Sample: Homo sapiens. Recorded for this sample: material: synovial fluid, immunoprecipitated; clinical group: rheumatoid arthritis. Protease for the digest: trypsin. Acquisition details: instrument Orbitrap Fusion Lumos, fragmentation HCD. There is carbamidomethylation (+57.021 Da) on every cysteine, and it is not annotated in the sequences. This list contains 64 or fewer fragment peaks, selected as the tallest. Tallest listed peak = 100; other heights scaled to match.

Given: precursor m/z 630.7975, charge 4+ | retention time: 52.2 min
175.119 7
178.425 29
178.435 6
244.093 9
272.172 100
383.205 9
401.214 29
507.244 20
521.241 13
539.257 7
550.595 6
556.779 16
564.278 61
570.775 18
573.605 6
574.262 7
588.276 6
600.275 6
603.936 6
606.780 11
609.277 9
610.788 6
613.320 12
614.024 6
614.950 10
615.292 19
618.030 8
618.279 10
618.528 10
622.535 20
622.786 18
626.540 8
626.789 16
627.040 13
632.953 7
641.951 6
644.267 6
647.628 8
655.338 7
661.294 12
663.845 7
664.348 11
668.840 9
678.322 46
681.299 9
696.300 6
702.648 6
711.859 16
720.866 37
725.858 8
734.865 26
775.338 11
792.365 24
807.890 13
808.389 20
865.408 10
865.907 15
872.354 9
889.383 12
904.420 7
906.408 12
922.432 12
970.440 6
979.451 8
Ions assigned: no assignments
Suggested sequence: unknown
Precursor neutral mass: 2519.161 Da